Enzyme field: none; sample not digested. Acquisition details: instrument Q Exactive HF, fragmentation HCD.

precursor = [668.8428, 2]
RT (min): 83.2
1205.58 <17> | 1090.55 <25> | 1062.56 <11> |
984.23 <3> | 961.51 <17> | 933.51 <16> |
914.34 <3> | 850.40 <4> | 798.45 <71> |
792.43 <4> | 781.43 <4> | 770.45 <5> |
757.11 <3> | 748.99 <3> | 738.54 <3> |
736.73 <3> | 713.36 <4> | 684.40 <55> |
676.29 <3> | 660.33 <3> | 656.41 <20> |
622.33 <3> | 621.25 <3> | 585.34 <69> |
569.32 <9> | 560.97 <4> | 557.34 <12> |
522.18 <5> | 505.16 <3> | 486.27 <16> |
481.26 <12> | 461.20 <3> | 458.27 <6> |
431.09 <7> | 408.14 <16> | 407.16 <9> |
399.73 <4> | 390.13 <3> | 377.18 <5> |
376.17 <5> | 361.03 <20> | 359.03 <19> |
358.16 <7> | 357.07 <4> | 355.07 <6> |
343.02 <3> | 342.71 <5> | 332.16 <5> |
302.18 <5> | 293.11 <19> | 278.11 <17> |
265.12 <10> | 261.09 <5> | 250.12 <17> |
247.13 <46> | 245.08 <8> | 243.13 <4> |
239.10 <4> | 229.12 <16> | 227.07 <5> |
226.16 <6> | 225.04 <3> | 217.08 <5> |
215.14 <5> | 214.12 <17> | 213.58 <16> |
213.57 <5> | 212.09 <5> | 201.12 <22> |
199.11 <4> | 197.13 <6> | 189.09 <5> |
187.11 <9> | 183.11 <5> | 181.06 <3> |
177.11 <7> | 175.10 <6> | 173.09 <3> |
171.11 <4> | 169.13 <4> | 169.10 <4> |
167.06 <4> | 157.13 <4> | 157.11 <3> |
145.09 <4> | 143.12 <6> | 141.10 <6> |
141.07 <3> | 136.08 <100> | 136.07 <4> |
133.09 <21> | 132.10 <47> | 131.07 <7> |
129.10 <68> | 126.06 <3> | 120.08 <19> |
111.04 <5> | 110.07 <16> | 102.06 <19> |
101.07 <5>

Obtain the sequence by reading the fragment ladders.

The neutral mass calculated from the precursor m/z 668.8428 and charge 2+ is 1335.671 Da.

Stepping through the y ions from the C-terminus, beginning from water plus a proton (19.018):
y1 132.10: +113.08 = L/I
y2 247.13: +115.03 = D
y3 376.17: +129.04 = E
Final y -> MH+: 960.51 = a gap of unknown composition

We read the b series from the N-terminus, starting from a proton (1.007):
b? 486.27: +485.26 = a gap of unknown composition
b? 585.34: +99.07 = V
b? 684.40: +99.06 = V
b? 798.45: +114.05 = N
b? 961.51: +163.06 = Y
b? 1090.55: +129.04 = E
b? 1205.58: +115.03 = D
From the end of the b ladder to the whole peptide (MH+, less water): 113.09 = L/I

What the steps support is {485.26}VVNYEDL; they leave the rest open. I and L are not distinguished.

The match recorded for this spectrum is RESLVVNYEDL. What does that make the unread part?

- RESL: calculated 485.260, observed 485.26
The peptide's calculated mass is 1335.667 Da.

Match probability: 99%
Identified fragments:
y1 132.10
y2 247.13
y3 376.17
b4 486.27
b5 585.34
b6 684.40
b6^2 342.71
b7 798.45
b7^2 399.73
b8 961.51
b8^2 481.26
b9 1090.55
b10 1205.58
y2-18 229.12
y3-18 358.16
b7-17 781.43
a4 458.27
a5 557.34
a6 656.41
a7 770.45
a8 933.51
a9 1062.56
p-17^2 660.33
internal SL-18 183.11
internal ES-28 189.09
internal SL 201.12
internal VN 214.12
internal ES 217.08
internal ED-18 227.07
internal ED 245.08
internal NY-28 250.12
internal YE-28 265.12
internal NY 278.11
internal YE 293.11
internal VNY 377.18
internal YED-18 390.13
internal NYE 407.16
internal YED 408.14
internal NYED 522.18
immonium E 102.06
immonium Y 136.08